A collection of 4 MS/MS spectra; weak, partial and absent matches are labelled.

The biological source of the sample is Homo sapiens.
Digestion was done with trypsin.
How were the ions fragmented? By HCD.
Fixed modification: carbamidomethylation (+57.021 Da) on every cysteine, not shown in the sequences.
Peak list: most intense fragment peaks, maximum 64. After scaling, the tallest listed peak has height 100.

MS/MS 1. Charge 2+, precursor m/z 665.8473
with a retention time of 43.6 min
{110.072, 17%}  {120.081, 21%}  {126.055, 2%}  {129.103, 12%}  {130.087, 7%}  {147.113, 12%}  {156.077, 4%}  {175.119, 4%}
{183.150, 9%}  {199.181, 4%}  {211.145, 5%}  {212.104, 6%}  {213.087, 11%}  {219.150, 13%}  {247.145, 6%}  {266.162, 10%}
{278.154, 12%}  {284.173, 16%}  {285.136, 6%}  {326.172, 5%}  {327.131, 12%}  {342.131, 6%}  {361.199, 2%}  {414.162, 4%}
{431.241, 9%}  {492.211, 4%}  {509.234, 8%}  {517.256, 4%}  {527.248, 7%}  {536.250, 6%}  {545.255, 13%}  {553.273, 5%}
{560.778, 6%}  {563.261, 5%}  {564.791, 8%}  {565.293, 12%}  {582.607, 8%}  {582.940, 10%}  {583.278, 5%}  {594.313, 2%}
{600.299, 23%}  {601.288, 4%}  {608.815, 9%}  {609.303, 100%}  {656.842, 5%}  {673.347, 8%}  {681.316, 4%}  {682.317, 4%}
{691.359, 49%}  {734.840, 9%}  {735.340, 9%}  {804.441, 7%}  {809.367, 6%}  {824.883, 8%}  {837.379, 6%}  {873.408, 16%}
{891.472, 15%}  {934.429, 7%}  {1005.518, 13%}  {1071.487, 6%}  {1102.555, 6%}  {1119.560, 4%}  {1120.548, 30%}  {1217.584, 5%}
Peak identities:
* 147.11 = y1
* 284.17 = y2
* 431.24 = y3
* 691.36 = y5
* 804.44 = y6
* 891.47 = y7
* 1005.52 = y8
* 1120.55 = y9
* 560.78 = y9++
* 609.30 = y10++
* 211.15 = b2
* 326.17 = b3
* 527.25 = b5
* 129.10 = y1-H2O
* 130.09 = y1-NH3
* 266.16 = y2-H2O
* 600.30 = y10-H2O++
* 509.23 = b5-H2O
* 183.15 = a2
* 656.84 = precursor-H2O++
* 213.09 = int(PN[+0.9840])
* 285.14 = int(FH)
* 327.13 = int(PN[+0.9840]N)
* 414.16 = int(PN[+0.9840]NS)
* 545.26 = int(PYFH)
* 110.07 = immonium H
* 120.08 = immonium F
Suggested sequence: IPN[+0.9840]NSLPYFHK (prob. 99%)
Bonds covered: 9 of 10

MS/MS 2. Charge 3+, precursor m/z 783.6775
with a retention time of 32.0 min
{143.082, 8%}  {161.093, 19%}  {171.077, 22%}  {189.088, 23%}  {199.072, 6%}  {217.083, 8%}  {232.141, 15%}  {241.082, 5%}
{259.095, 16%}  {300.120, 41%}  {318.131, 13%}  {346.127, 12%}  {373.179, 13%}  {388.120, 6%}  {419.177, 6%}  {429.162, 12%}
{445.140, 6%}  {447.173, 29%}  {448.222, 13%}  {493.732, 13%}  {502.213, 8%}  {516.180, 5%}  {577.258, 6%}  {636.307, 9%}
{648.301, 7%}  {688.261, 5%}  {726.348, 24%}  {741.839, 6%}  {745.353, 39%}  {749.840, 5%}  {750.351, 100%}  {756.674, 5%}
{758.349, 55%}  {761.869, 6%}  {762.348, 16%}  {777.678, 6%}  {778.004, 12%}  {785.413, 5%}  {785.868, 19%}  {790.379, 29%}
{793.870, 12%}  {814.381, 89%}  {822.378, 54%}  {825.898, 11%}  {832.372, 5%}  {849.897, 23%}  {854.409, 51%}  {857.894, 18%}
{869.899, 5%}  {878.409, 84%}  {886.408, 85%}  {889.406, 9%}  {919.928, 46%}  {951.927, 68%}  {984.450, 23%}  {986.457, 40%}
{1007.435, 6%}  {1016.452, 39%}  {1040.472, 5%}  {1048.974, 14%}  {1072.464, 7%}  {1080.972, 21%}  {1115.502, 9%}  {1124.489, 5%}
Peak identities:
* 232.14 = y2
* 577.26 = y5
* 648.30 = y6
* 745.35 = y7
* 373.18 = y7++
* 889.41 = y9
* 986.46 = y10
* 493.73 = y10++
* 1115.50 = y11
* 636.31 = y12++
* 758.35 = y14++
* 793.87 = y15++
* 822.38 = y16++
* 857.89 = y17++
* 886.41 = y18++
* 951.93 = y19++
* 1016.45 = y20++
* 1080.97 = y21++
* 1124.49 = y22++
* 189.09 = b2
* 318.13 = b3
* 447.17 = b4
* 726.35 = y14-CH4SO++
* 749.84 = y14-NH3++
* 761.87 = y15-CH4SO++
* 790.38 = y16-CH4SO++
* 825.90 = y17-CH4SO++
* 854.41 = y18-CH4SO++
* 919.93 = y19-CH4SO++
* 984.45 = y20-CH4SO++
* 1007.44 = y20-H2O++
* 1048.97 = y21-CH4SO++
* 1072.46 = y21-NH3++
* 171.08 = b2-H2O
* 300.12 = b3-H2O
* 429.16 = b4-H2O
* 688.26 = b7-H2O
* 161.09 = a2
* 419.18 = a4
* 762.35 = precursor-CH4SO+++
* 777.68 = precursor-H2O+++
* 778.00 = precursor-NH3+++
* 199.07 = int(SE-H2O)
* 217.08 = int(SE)
* 241.08 = int(EE-H2O)
* 259.10 = int(EE)
* 346.13 = int(SEE)
Suggested sequence: TSEEMGAGAPM[+15.9949]REPGSPAESEGR (prob. 80%); else TSEEM[+15.9949]GAGAPMREPGSPAESEGR (prob. 20%)
These differ only in where the modification sits.

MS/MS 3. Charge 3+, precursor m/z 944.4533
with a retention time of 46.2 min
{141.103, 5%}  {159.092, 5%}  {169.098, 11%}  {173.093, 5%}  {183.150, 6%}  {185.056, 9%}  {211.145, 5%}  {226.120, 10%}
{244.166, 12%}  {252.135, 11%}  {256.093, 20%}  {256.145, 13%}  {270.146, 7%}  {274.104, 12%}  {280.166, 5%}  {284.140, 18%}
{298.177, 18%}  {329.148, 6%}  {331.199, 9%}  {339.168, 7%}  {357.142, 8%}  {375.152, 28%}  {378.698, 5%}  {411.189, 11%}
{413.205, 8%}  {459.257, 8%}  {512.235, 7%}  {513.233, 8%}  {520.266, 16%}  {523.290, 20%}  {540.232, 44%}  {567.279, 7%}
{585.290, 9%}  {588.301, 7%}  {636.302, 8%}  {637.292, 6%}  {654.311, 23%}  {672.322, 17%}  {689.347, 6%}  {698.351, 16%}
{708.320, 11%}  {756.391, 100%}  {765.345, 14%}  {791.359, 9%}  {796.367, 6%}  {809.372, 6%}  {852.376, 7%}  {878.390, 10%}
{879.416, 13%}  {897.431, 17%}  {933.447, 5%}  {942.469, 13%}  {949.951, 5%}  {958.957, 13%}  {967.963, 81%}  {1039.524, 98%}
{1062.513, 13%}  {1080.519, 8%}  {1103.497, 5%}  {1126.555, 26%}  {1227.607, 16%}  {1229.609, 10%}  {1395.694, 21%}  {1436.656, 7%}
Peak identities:
* 244.17 = y2
* 331.20 = y3
* 459.26 = y4
* 588.30 = y5
* 756.39 = y7
* 378.70 = y7++
* 942.47 = y8
* 1039.52 = y9
* 520.27 = y9++
* 1126.56 = y10
* 1227.61 = y11
* 1395.69 = y13
* 698.35 = y13++
* 967.96 = y18++
* 1080.52 = y20++
* 274.10 = b3
* 375.15 = b4
* 585.29 = b6
* 672.32 = b7
* 897.43 = b9
* 1436.66 = b14
* 689.35 = y13-H2O++
* 958.96 = y18-H2O++
* 185.06 = b2-H2O
* 256.09 = b3-H2O
* 357.14 = b4-H2O
* 567.28 = b6-H2O
* 654.31 = b7-H2O
* 879.42 = b9-H2O
* 141.10 = int(PA-CO)
* 169.10 = int(PA)
* 173.09 = int(AT)
* 183.15 = int(PL-CO)
* 211.15 = int(PL)
* 226.12 = int(PQ)
* 252.14 = int(ATP-H2O)
* 256.15 = int(PW-CO)
* 270.15 = int(ATP)
* 280.17 = int(PLS-H2O)
* 284.14 = int(PW)
* 298.18 = int(PLS)
* 329.15 = int(AEQ)
* 411.19 = int(PPSE)
* 513.23 = int(PAEQS)
* 523.29 = int(PLSPQ)
* 540.23 = int(PPSEE)
* 636.30 = int(PQPPSE)
* 159.09 = immonium W
Suggested sequence: DSATPLSPQPPSEEPATSPWPAEQSPK (prob. 99%)
Bonds covered: 15 of 26

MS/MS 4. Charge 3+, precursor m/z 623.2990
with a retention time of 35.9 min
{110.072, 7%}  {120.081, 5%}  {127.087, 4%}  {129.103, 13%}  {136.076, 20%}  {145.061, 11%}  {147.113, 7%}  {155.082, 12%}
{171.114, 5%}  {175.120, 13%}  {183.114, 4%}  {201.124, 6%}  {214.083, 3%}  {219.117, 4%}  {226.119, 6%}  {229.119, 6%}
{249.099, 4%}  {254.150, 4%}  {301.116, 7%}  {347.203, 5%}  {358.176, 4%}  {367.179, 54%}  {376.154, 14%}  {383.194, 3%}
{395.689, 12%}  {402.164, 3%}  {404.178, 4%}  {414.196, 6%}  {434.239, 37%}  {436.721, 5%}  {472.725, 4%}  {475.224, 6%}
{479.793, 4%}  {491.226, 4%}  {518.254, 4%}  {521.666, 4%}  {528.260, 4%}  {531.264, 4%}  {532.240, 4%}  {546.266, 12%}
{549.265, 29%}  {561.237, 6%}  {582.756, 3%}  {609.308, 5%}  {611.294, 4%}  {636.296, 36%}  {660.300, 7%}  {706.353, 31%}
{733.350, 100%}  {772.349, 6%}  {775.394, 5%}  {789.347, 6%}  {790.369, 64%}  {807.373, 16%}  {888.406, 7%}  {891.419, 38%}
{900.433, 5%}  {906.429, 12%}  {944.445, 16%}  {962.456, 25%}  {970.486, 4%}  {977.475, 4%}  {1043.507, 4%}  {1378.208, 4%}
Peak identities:
* 175.12 = y1
* 347.20 = y3
* 434.24 = y4
* 549.27 = y5
* 636.30 = y6
* 733.35 = y7
* 367.18 = y7++
* 790.37 = y8
* 395.69 = y8++
* 891.42 = y9
* 962.46 = y10
* 531.26 = y11++
* 546.27 = y16+++
* 145.06 = b2
* 906.43 = b9
* 532.24 = y5-NH3
* 358.18 = y7-H2O++
* 944.45 = y10-H2O
* 472.73 = y10-H2O++
* 1043.51 = y11-H2O
* 214.08 = b3-H2O
* 301.12 = b4-H2O
* 414.20 = b5-H2O
* 561.24 = b6-H2O
* 660.30 = b7-H2O
* 789.35 = b8-H2O
* 127.09 = int(GP-CO)
* 155.08 = int(GP)
* 171.11 = int(VA)
* 183.11 = int(SI-H2O)
* 201.12 = int(SI)
* 229.12 = int(VE)
* 376.15 = int(M[+15.9949]VE)
* 475.22 = int(M[+15.9949]VEV)
Suggested sequence: SGSSIM[+15.9949]VEVATGPSDSATR (prob. 99%)
Bonds covered: 12 of 18